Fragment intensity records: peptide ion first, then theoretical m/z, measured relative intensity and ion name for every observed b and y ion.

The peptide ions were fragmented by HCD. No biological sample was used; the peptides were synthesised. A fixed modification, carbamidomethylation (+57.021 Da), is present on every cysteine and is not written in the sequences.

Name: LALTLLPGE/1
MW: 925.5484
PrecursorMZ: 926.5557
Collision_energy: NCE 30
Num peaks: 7
185.128 88 b2
298.213 263 b3
302.135 648 y3
399.260 966 b4
415.219 274 y4
512.344 999 b5
625.428 165 b6

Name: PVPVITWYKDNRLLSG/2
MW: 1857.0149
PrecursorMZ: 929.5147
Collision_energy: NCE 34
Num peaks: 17
197.128 999 b2
294.181 70 b3
393.250 270 b4
607.381 50 b6
626.328 70 y10^2
659.383 470 y6
676.852 60 y11^2
733.394 100 y12^2
774.410 120 y7
831.454 569 y14^2
902.505 240 y8
1065.569 380 y9
1251.648 380 y10
1352.696 490 y11
1465.780 190 y12
1564.848 60 y13
1661.901 200 y14

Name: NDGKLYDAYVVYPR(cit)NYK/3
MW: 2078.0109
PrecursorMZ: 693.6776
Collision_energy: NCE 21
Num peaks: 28
147.113 20 y1
230.077 30 b2
310.176 30 y2
339.682 120 y5^2
415.194 30 b4
421.214 290 y6^2
424.219 30 y3
439.206 50 b8^2
470.748 170 y7^2
520.282 110 y8^2
520.738 310 b9^2
570.272 849 b10^2
581.304 10 y4
601.814 30 y9^2
619.806 589 b11^2
678.357 999 y5
691.341 30 b6
701.338 130 b12^2
806.368 20 b7
841.420 889 y6
877.405 240 b8
885.428 20 b15^2
940.489 659 y7
1039.557 100 y8
1040.468 599 b9
1139.537 400 b10
1238.605 240 b11
1401.668 20 b12

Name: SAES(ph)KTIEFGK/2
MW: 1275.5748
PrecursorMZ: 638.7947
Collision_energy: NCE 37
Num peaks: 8
147.113 779 y1
159.076 529 b2
204.134 999 y2
351.203 749 y3
480.245 380 y4
593.329 200 y5
694.377 480 y6
822.472 150 y7

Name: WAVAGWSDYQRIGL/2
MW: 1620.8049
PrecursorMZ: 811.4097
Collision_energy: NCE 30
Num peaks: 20
189.123 20 y2
258.124 999 b2
302.207 20 y3
357.192 360 b3
428.229 60 b4
458.309 80 y4
485.251 40 b5
586.367 80 y5
660.810 20 b11^2
671.330 20 b6
682.852 10 y12^2
749.430 240 y6
864.457 160 y7
951.489 500 y8
1036.452 10 b9
1137.569 210 y9
1194.590 629 y10
1265.627 629 y11
1364.696 220 y12
1435.733 70 y13

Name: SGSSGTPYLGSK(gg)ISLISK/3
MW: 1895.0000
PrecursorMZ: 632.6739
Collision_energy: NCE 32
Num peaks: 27
145.061 440 b2
147.113 130 y1
232.093 200 b3
234.145 450 y2
319.125 20 b4
347.229 160 y3
451.787 70 y7^2
460.313 80 y4
477.194 20 b6
495.303 70 y8^2
523.814 90 y9^2
547.345 360 y5
580.356 150 y10^2
660.429 290 y6
661.888 60 y11^2
710.414 999 y12^2
737.310 30 b8
760.938 110 y13^2
789.448 70 y14^2
832.965 70 y15^2
876.481 40 y16^2
902.567 90 y7
989.599 150 y8
1046.620 729 y9
1159.704 300 y10
1322.768 80 y11
1419.821 140 y12

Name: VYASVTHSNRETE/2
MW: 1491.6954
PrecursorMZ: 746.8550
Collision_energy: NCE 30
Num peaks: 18
148.060 60 y1
263.139 490 b2
334.176 220 b3
421.208 160 b4
487.220 140 y8^2
536.755 130 y9^2
580.271 410 y10^2
615.789 559 y11^2
622.805 130 b11^2
648.295 90 y5
673.328 260 b12^2
697.321 559 y12^2
735.327 450 y6
872.386 609 y7
973.433 999 y8
1072.502 200 y9
1159.534 360 y10
1230.571 509 y11

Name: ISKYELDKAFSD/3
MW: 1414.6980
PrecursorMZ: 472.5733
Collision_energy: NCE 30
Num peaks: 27
134.045 529 y1
201.123 90 b2
221.077 529 y2
311.166 20 b5^2
329.218 20 b3
368.145 70 y3
398.198 10 y7^2
425.221 10 b7^2
439.182 20 y4
489.269 20 b8^2
492.282 50 b4
524.787 40 b9^2
544.251 10 y9^2
567.277 180 y5
598.322 30 b10^2
608.298 210 y10^2
621.324 210 b5
641.838 20 b11^2
651.814 999 y11^2
682.304 320 y6
734.408 20 b6
795.388 190 y7
849.435 40 b7
924.431 160 y8
977.530 10 b8
1048.567 10 b9
1087.494 360 y9

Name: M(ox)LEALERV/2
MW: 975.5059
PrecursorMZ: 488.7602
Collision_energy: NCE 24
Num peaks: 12
261.127 488 b2
274.187 70 y2
390.169 314 b3
403.230 221 y3
430.221 151 b7^2
461.206 116 b4
516.314 256 y4
574.291 46 b5
587.351 639 y5
703.333 12 b6
716.394 999 y6
829.478 105 y7

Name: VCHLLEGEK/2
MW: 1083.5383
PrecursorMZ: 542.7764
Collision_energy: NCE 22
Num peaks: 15
147.113 100 y1
260.106 519 b2
333.177 200 y3
397.165 180 b3
413.227 739 y7^2
462.219 90 y4
493.242 789 y8^2
510.249 170 b4
575.304 220 y5
623.333 80 b5
688.388 280 y6
752.376 150 b6
825.446 999 y7
938.440 120 b8
985.477 60 y8

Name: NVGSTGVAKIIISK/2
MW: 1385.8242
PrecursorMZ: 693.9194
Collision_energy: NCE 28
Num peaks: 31
147.113 150 y1
214.119 629 b2
234.145 450 y2
271.140 130 b3
347.229 230 y3
358.172 120 b4
459.220 30 b5
460.313 140 y4
464.267 30 b10^2
464.813 30 y9^2
515.337 50 y10^2
516.241 30 b6
520.809 20 b11^2
558.853 120 y11^2
573.397 80 y5
587.364 999 y12^2
615.310 50 b7
636.898 250 y13^2
686.347 30 b8
701.492 100 y6
772.529 240 y7
814.442 40 b9
871.598 90 y8
927.526 130 b10
928.619 300 y9
1029.667 240 y10
1040.610 180 b11
1116.699 140 y11
1153.694 180 b12
1173.720 869 y12
1240.726 10 b13